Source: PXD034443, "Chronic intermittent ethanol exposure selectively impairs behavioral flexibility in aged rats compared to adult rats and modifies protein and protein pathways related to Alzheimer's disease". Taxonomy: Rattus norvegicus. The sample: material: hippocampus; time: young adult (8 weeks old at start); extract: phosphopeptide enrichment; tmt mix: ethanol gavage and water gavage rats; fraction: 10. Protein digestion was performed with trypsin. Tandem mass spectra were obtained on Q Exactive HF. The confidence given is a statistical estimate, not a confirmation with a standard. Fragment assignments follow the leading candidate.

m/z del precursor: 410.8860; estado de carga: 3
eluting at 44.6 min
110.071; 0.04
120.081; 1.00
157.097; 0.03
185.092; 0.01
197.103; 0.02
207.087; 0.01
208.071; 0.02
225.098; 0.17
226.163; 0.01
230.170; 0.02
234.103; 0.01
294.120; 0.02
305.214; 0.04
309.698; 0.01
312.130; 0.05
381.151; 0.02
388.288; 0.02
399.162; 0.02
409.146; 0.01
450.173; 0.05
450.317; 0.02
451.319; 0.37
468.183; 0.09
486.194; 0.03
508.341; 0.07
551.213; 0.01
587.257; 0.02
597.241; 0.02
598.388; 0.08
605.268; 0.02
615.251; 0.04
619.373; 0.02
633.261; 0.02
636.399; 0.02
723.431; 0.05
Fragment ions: imm H (110.071), imm F (120.081), a2 (197.103), b2-H2O (207.087), b2 (225.098), y1++ (226.163), b3-H2O (294.120), intact tag (305.214), b3 (312.130), b4-H2O (381.151), b4 (399.162), y1 (451.319), b5-H2O (468.183), b5 (486.194), y2 (598.388), a6 (605.268), b6-H2O (615.251), b6 (633.261)
Sequences that fit: {"SHSSSFFK(+304.21)": 0.99}
Molecular formula: C50[13C]7H84N12[15N]2O16 | Calculated mass: 1229.6365 Da | Backbone bonds with an ion: 6 of 7 | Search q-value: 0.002 | Protein: D-dopachrome decarboxylase (Ddt, P80254) | Protein positions: 76-83 | Neutral mass: 1229.636 Da